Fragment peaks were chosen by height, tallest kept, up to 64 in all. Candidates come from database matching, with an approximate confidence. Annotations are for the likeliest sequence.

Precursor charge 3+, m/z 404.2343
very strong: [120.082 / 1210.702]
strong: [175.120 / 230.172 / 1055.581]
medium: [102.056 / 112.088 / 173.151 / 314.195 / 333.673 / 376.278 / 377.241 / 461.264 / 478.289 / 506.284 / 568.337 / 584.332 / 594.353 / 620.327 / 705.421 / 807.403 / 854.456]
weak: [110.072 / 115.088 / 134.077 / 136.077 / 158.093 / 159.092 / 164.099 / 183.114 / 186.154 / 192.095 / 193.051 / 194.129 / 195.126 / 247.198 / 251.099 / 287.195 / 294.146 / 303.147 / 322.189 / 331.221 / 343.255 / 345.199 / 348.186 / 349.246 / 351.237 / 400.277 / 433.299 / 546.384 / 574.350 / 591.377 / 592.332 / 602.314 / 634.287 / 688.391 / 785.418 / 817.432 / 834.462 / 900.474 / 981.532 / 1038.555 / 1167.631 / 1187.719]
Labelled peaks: y1 +R 175.12 | y2 +R 331.22 | y3 +F 478.29 | y4 +I 591.38 | y5 +N 705.42 | y6 +E 834.46 | b1 +(+229.16)-F 377.24 | b2 +E 506.28 | b3 +N 620.33 | y1-NH3 158.09 | y2-NH3 314.20 | y3-NH3 461.26 | y4-NH3 574.35 | y5-NH3 688.39 | y6-NH3 817.43 | b3-H2O 602.31 | a1 349.25 | a3 592.33 | p 1210.70 | Imm-E 102.06 | Imm-R-NH3 112.09 | Imm-F 120.08 | whole tag 230.17
Leading candidate: (+229.16)-FENIFRR (prob. 0.99)
Elemental formula: C53[13C]4H88N15[15N]O13; Precursor error: -0.9 ppm; Share of listed intensity explained: 59%; From protein: Phosphoribulokinase, chromosomal (cfxP, P19923); Taxon: Cupriavidus necator; Cleavage: one end was not made by the enzyme; Order not fixed by the main ion series: none

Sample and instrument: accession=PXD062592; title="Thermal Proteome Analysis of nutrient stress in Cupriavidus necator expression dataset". The specimen is from Cupriavidus necator H16. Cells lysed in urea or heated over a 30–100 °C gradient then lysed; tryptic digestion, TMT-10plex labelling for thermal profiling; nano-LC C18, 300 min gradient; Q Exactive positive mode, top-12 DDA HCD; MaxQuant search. Conditions of this sample: strain: H16; material: cells. Proteolysis was carried out with trypsin. Measurements were performed with Q Exactive as the instrument. Multiply charged fragments may be listed at their singly charged m/z, since the data were charge-deconvoluted.